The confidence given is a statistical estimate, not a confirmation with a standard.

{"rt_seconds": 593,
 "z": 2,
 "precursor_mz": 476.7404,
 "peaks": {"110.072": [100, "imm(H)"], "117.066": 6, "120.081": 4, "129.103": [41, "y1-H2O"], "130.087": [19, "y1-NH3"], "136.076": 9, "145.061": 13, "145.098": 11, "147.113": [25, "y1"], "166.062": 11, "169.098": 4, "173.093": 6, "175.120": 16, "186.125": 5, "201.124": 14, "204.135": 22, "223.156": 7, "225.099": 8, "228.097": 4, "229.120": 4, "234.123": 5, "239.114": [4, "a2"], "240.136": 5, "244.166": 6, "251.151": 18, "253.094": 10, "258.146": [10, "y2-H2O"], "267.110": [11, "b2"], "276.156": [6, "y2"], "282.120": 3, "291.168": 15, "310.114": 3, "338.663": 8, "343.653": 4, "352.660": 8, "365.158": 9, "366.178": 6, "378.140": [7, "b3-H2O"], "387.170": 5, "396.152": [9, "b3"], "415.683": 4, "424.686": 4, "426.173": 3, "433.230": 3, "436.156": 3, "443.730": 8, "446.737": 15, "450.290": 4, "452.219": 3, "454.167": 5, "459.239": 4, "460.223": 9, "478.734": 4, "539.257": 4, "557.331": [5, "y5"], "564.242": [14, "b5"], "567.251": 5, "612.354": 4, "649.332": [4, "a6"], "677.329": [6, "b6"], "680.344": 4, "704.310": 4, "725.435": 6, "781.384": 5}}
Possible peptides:
#1 HEEPAIEK (prob. 0.99)
Modified residues: none
Error: +0.1 ppm
Bond coverage: 5 of 7
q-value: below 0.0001
Order not fixed by the main ion series: H1-E2, P4-A5

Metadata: The protein sample was treated with trypsin for digestion. These are HCD spectra.